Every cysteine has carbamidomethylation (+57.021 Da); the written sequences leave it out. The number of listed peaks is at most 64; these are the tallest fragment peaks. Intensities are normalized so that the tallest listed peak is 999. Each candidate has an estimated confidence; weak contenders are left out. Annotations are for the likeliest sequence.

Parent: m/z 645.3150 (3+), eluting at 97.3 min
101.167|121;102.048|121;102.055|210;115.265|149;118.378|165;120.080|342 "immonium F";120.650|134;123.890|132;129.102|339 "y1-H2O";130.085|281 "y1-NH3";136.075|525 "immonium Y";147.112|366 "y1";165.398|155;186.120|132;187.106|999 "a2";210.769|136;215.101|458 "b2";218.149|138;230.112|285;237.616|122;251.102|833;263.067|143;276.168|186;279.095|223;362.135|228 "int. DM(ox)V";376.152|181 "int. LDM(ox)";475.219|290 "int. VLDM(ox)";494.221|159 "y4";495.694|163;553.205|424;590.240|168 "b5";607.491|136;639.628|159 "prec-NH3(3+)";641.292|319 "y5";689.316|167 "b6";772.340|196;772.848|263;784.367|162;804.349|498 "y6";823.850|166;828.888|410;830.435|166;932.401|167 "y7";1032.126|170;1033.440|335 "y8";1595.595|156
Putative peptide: DVLDM(ox)VLVTQYFDTMK
ID confidence: near certain
Not ruled out: none in contention
Modified residues: oxidation on M5; Monoisotopic mass: 1932.9213 Da; Source protein: Band 7 domain-containing protein (AXG93_2931s1000, A0A176VVM3); Species: Marchantia polymorpha; Neutral mass: 1932.923 Da; Order not shown by the fragments: D1-V2, L3-M5, L7-V8, D13-M15

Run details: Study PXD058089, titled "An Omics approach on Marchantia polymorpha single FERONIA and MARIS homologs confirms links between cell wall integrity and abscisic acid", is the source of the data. Taxon: Marchantia polymorpha. The sample: run type: fraction series; material: thallus with rhizoids; pooled conditions: Tak-1, Tak-2, Mpfer-1, Mpmri-1; extract: strong cation exchange fractionation; fraction: SCX fraction 5. The sample was digested using trypsin. These are HCD spectra acquired on Q Exactive Plus.